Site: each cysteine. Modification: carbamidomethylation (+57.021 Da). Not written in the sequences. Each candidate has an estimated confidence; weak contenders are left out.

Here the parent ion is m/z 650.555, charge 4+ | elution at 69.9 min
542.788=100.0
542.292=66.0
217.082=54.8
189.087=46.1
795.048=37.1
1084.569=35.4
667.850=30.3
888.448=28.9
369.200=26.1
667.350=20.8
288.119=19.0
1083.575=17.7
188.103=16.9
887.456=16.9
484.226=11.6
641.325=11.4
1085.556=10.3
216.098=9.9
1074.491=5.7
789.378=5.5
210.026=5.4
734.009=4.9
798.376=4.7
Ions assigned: a2+ at 189.087; b2+ at 217.082; b3+ at 288.119; y3+ at 369.200; y4+ at 484.226; y21+++ at 795.048; y9+ at 1074.491
Proposed peptide: SEALTIHHDQAGHQFETNVDGHR (prob. 0.90)
Mods: none
Elemental formula: C109H163N37O38
Monoisotopic mass: 2598.1960 Da
Taxon: Pseudomonas putida
Neutral mass: 2598.191 Da
Order not shown by the fragments: S1-E2, L4-Q14, F15-V19, G21-R23

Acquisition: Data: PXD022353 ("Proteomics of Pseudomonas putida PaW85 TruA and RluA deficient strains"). Biological source: Pseudomonas putida KT2440. Experimental condition: strain: PaW85 (KT2440 isogenic); material: whole cells; genotype: wild type; medium: M9 glucose + casamino acids; time: mid-log phase. Enzyme: trypsin. Instrument of acquisition: LTQ Orbitrap XL.